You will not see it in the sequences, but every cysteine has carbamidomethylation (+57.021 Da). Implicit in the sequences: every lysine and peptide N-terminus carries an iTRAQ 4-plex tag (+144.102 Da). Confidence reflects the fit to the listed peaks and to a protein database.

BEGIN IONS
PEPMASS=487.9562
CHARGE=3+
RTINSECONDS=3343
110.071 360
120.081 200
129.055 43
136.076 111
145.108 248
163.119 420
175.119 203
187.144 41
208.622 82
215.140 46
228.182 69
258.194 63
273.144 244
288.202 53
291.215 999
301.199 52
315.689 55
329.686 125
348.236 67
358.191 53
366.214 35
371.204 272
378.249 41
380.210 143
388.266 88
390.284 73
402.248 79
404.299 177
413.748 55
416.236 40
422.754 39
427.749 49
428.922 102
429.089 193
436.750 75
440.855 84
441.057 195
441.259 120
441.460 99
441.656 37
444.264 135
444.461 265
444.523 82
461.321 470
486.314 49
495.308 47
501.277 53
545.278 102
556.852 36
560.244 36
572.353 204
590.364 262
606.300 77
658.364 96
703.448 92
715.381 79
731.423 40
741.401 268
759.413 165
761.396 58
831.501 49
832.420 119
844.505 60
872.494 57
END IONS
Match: RDELTLEGIK
Assignment confidence: 99%
Other contenders: none
Formula: C58[13C]6H112N16[15N]2O20
Intensity explained: 52%
Bonds covered: 8 of 9
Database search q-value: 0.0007
From protein: Eukaryotic initiation factor 4A-III (EIF4A3, P38919)
Location: 243-252
Neutral mass: 1460.847 Da
Peaks accounted for: 145.108 intact tag; 187.144 LT-CO internal; 208.622 b2(2+); 215.140 LT internal; 273.144 b3(2+); 291.215 y1; 329.686 b4(2+); 371.204 b5-H2O(2+); 380.210 b5(2+); 404.299 y2; 416.236 b2; 427.749 b6-H2O(2+); 436.750 b6(2+); 461.321 y3; 501.277 b7(2+); 545.278 b3; 572.353 y4-H2O; 590.364 y4; 658.364 b4; 703.448 y5; 731.423 precursor(2+); 741.401 b5-H2O; 759.413 b5; 844.505 a6; 872.494 b6

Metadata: This sample is of Homo sapiens origin. Conditions of this sample: strain: HCT116; material: cells; health: colorectal cancer; itraq mix: metastatic clone (116, 117) vs non-metastatic parent clone (114, 115). Cleavage enzyme: trypsin. The peptides were measured on LTQ Orbitrap Velos.